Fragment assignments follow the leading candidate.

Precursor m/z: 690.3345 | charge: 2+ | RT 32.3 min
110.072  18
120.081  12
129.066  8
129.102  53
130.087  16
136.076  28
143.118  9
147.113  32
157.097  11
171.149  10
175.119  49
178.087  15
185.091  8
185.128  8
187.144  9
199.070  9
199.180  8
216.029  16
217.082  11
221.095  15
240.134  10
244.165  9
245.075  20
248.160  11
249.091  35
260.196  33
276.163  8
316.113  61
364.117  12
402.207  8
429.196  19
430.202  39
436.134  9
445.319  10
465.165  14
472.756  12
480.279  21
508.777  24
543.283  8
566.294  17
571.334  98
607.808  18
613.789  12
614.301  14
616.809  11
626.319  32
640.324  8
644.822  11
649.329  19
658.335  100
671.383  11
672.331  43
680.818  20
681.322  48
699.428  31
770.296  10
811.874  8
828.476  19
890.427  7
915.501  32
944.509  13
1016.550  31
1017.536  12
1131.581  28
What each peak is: y1 (175.119), y4 (571.334), y5 (699.428), y6 (828.476), y7 (915.501), y8 (1016.550), y8++ (508.777), y9 (1131.581), y9++ (566.294), y10++ (616.809), b2 (249.091), b3 (364.117), b4 (465.165), y10-H2O++ (607.808), b2-CH4SO (185.091), a2 (221.095), prec-CH4SO++ (658.335), prec-H2O++ (681.322)
Leading candidate: M(+15.99)TDTSEKPLWR
How sure: confident, 99%
Monoisotopic mass: 1378.6551 Da; Precursor mass error: -0.5 ppm; Species: Mus musculus; Precursor neutral mass: 1378.654 Da

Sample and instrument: The sample derives from Mus musculus. Sample conditions: strain: C57BL/6; material: jejunum enterocytes. Peptides were generated by digestion with trypsin. Fragmentation by HCD.